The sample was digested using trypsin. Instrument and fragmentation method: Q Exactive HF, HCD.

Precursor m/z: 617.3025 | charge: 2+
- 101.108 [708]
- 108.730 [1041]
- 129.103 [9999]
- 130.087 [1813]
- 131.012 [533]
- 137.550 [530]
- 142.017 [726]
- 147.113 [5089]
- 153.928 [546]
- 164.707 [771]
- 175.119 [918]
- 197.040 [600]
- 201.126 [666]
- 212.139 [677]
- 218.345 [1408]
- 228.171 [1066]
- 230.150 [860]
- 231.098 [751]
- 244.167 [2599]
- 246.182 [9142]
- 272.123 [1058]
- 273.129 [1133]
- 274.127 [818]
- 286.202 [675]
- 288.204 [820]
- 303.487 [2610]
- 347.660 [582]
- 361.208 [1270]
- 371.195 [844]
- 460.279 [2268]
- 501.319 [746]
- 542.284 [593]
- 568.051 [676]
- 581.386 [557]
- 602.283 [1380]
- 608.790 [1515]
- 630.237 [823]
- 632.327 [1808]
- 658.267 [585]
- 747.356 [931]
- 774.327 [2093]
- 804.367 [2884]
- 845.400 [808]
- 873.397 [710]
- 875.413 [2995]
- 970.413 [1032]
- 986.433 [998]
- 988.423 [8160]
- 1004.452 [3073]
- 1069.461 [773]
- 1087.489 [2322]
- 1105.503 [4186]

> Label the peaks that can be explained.
* 147.113 = y1 +K
* 246.182 = y2 +V
* 361.208 = y3 +D
* 460.279 = y4 +V
* 632.327 = y6 +GD
* 747.356 = y7 +D
* 804.367 = y8 +G
* 875.413 = y9 +A
* 1004.452 = y10 +E
* 1105.503 = y11 +T
* 230.150 = b2 +KT
* 602.283 = b6
* 774.327 = b8 +GD
* 873.397 = b9 +V
* 988.423 = b10 +D
* 1087.489 = b11 +V
* 129.103 = y1-H2O
* 130.087 = y1-NH3
* 228.171 = y2-H2O
* 986.433 = y10-H2O
* 212.139 = b2-H2O
* 970.413 = b10-H2O
* 101.108 = a1
* 845.400 = a9
* 608.790 = parent-NH3^2+
* 231.098 = int. TE
* 272.123 = int. GDV

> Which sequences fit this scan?
KTEAGDGDVDVK (99%)